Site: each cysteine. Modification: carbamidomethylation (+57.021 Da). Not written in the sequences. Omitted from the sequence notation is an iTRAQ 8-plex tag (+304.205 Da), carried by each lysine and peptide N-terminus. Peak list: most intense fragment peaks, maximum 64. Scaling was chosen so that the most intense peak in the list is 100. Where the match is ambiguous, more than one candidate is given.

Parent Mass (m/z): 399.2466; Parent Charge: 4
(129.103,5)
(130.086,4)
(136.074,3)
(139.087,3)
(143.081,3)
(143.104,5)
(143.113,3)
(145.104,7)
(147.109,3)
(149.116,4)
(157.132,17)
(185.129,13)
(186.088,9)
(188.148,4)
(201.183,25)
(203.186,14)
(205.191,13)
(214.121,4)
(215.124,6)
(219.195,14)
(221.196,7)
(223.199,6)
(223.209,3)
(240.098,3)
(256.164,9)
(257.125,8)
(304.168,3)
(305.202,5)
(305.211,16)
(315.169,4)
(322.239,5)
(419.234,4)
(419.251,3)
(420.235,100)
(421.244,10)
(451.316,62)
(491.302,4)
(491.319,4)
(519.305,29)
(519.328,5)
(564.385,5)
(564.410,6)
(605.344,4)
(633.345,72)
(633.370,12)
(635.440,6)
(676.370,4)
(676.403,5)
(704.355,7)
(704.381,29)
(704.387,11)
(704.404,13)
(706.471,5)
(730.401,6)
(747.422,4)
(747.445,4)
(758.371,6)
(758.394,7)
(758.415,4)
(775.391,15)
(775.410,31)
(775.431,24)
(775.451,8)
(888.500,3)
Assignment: DVNAAIAAIK
P(correct): 99%
Modified residues: only the fixed ones | Molecular formula: C57[13C]14H124N18[15N]2O20 | Explained intensity: 54% | Bonds covered: 9 of 9 | Neutral mass: 1592.957 Da
Peak annotations:
m/z 420.235: b1
m/z 633.345: b3
m/z 451.316: y1
m/z 519.305: b2
m/z 775.431: b5
m/z 157.132: int AI-CO
m/z 305.211: intact tag
m/z 185.129: int AI
m/z 704.387: b4
m/z 256.164: int AAI
m/z 257.125: int NAA
m/z 758.394: b5-NH3
m/z 635.440: y3
m/z 564.410: y2
m/z 706.471: y4
m/z 605.344: a3
m/z 747.422: a5
m/z 491.319: a2
m/z 143.081: int AA
m/z 888.500: b6

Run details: The sample material stems from Felis catus. Experimental condition: time: 7 days post-infection. Cleavage enzyme: trypsin. The mass spectrometer was TripleTOF 5600.